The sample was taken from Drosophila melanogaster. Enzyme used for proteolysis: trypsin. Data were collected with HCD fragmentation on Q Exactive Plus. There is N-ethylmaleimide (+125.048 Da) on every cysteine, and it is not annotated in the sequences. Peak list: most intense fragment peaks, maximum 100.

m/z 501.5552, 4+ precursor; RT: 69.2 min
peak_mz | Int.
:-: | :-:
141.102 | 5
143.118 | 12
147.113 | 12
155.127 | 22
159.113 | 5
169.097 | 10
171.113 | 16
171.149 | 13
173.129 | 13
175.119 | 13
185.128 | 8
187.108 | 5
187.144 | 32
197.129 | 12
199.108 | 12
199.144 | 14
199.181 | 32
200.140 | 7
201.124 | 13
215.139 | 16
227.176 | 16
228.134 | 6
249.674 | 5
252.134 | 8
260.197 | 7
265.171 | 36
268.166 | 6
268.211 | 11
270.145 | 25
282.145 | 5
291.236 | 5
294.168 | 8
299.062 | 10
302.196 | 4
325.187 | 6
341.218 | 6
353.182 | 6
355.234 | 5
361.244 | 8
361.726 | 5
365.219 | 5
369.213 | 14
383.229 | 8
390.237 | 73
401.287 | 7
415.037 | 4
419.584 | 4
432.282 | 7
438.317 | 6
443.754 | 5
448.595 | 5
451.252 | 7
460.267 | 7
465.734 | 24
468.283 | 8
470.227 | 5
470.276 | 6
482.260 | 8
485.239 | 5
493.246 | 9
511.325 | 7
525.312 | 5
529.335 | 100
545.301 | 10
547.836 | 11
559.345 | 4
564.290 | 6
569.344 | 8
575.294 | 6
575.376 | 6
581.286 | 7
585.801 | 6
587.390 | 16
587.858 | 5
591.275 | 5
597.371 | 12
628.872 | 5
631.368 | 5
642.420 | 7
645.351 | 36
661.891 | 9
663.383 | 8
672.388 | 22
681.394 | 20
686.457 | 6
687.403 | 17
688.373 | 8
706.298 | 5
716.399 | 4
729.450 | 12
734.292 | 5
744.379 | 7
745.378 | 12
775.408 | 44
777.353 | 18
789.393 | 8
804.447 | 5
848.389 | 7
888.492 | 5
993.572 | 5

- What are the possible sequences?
  TPAVVKPKPPSATSIPATLK (confident)

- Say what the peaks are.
  147.113 → y(1)
171.113 → a(2)
199.108 → b(2)
252.134 → b(3)-H2O
260.197 → y(2)
265.171 → y(5)++
268.166 → PAV internal
270.145 → b(3)
282.145 → PPS internal
341.218 → a(4)
353.182 → PPSA internal
361.244 → y(3)
369.213 → b(4)
383.229 → IPAT internal
432.282 → y(4)
468.283 → b(5)
511.325 → y(5)-H2O
529.335 → y(5)
628.872 → b(13)-H2O++
642.420 → y(6)
672.388 → b(14)-H2O++
681.394 → b(14)++
729.450 → y(7)

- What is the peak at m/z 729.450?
  At m/z 729.450: y(7), corresponding to the last 7 residues (SIPATLK), charge 1+.